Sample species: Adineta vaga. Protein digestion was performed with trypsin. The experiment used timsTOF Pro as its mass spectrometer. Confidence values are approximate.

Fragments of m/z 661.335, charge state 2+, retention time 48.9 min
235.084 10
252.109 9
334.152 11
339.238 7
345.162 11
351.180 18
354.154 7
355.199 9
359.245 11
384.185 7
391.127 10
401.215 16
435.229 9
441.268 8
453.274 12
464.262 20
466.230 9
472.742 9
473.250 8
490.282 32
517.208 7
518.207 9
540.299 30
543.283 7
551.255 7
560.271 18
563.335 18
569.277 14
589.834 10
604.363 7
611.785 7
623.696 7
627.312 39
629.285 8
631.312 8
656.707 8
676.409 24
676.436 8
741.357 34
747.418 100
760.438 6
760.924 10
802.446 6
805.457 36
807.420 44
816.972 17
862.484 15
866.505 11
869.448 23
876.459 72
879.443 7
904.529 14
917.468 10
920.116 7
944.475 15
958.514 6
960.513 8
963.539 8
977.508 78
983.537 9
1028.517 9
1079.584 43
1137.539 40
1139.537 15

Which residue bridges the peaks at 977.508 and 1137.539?
The residue matching the gap of 160.031 is cysteine (C) with carbamidomethylation, residue mass 160.031.

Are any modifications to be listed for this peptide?
The answer is yes: carbamidomethylation on C3.

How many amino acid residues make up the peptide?
Its length is 12 residues.

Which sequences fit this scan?
  AIC(+57.02)TESGLMALR (99%)

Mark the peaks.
{"359.245": "y3", "490.282": "y4", "747.418": "y7", "876.459": "y8", "977.508": "y9", "1137.539": "y10", "569.277": "y10²⁺", "345.162": "b3", "473.250": "y4-NH3", "560.271": "y10-H2O²⁺", "391.127": "internal C(+57.02)TE"}

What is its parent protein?
AAA+ ATPase domain-containing protein (EDS130_LOCUS9107, A0A813RKB6, Adineta ricciae), residues 395 to 406 (not unique: other genes encoding it, 5).